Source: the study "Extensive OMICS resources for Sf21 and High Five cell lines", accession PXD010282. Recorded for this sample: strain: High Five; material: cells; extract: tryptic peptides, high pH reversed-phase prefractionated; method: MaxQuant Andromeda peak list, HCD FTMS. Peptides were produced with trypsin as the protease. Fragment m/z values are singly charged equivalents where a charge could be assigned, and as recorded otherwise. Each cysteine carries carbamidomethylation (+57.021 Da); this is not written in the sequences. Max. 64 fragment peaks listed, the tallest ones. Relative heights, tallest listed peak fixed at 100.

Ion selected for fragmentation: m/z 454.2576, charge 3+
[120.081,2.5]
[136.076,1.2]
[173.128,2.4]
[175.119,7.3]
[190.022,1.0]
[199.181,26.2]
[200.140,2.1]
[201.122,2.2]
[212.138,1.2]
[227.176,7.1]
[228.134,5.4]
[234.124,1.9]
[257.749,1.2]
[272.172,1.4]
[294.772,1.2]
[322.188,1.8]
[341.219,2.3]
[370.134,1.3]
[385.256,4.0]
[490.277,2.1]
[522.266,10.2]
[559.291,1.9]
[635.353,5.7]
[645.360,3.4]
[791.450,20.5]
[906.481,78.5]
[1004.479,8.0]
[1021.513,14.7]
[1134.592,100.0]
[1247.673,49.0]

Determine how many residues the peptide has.
11 amino acid residues.

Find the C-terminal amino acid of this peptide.
Arginine (R).

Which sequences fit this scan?
- IIIDDRLPYSR: 0.99

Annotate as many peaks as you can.
1134.59 → y9
906.48 → y7
1247.67 → y10
199.18 → a2
791.45 → y6
1021.51 → y8
522.27 → y4
1004.48 → y8-17
175.12 → y1
227.18 → b2
635.35 → y5
559.29 → y9-17^2
136.08 → imm Y